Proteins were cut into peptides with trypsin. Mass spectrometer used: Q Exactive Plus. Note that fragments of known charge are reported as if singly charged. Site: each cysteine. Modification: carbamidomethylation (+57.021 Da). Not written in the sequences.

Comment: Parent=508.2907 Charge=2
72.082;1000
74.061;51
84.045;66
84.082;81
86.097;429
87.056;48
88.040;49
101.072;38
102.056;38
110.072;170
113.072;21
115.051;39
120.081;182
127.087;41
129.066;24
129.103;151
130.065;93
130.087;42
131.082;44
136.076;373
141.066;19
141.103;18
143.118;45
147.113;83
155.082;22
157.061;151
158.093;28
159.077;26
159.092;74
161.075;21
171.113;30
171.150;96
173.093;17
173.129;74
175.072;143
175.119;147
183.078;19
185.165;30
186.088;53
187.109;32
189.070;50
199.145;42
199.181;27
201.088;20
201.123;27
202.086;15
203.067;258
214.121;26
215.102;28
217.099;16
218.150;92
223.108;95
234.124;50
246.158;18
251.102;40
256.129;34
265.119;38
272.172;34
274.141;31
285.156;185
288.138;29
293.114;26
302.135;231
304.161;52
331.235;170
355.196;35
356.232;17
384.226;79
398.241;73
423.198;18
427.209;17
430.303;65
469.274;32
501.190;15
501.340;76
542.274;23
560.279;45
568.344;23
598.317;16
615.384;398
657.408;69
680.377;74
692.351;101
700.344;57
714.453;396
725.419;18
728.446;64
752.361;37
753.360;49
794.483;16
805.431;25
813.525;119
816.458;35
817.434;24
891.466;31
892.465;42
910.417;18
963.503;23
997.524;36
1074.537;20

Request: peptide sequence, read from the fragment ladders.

The precursor, m/z 508.2907 with charge state 2+, has neutral mass 1014.567 Da.

y series read C-terminus first; origin at water plus a proton (19.018):
y1 147.113: +128.095 = K
y2 218.150: +71.037 = A
y3 331.235: +113.085 = L/I
y4 430.303: +99.068 = V
y5 501.340: +71.037 = A
y6 615.384: +114.044 = N
y7 714.453: +99.069 = V
y8 813.525: +99.072 = V
Subtracting the last y ion from MH+: 202.05 = a gap, perhaps D + S

b ions, from the N-terminus, starting at a proton (1.007):
b2 203.067: +202.060 = a gap, perhaps A + M, or D + S
b3 302.135: +99.068 = V

Reading, N- to C-terminus: {202.060}VVNAVLAK (unresolved stretches are given as masses). I and L are not distinguished.

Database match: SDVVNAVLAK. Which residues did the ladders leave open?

SD weighs 202.059, for the gap of 202.060.
Calculated mass 1014.571 Da; observed 1014.567 Da.

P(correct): 0.99
Annotated peaks: 72.082: imm. V; 84.082: imm. K-NH3; 86.097: imm. L/I; 87.056: imm. N; 88.040: imm. D; 129.103: y1-H2O; 130.087: y1-NH3; 143.118: internal-AV-CO; 147.113: y1; 158.093: internal-NA-CO; 171.113: internal-AV; 171.150: internal-VV-CO; 175.072: a2; 186.088: internal-NA; 187.109: internal-DV-CO; 199.145: internal-VV; 201.123: y2-NH3; 203.067: b2; 214.121: internal-VN; 215.102: internal-DV; 218.150: y2; 274.141: a3; 285.156: internal-VNA; 302.135: b3; 331.235: y3; 384.226: internal-VVNA; 398.241: internal-NAVL; 430.303: y4; 501.340: y5; 615.384: y6; 714.453: y7; 813.525: y8